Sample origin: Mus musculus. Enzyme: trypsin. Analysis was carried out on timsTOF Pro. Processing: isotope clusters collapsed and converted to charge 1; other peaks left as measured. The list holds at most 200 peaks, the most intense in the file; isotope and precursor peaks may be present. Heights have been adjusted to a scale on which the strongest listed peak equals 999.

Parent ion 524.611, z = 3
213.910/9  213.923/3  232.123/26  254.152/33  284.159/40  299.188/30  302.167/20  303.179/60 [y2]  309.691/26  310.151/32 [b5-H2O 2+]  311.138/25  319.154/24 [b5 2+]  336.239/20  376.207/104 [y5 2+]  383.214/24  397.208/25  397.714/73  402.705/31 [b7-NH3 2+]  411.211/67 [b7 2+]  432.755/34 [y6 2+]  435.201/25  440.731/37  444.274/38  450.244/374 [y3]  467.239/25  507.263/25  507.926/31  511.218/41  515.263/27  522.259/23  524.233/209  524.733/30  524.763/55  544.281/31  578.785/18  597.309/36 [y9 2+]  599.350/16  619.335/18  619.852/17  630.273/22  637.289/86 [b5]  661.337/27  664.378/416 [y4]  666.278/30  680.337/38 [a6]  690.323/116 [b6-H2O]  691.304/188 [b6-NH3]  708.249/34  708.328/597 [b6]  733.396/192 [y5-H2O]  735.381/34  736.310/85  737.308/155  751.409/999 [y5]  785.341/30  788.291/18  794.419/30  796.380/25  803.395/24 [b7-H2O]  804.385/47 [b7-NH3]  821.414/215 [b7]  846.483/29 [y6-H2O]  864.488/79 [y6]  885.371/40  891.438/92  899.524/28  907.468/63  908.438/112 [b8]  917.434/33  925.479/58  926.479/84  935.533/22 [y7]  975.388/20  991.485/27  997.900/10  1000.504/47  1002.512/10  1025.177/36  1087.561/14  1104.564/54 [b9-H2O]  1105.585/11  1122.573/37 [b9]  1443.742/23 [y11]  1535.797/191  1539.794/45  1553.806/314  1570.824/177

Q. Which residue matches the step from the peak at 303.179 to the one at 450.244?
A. They sit 147.065 apart, and that matches phenylalanine (F) (residue mass 147.068).

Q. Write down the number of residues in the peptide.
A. A total of 12 residues.

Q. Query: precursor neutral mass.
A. Subtract 1.00728 from the m/z and multiply the result by 3: 1570.811 Da.

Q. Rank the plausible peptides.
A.
1) QIHEEALSK(hib)FQR [probable]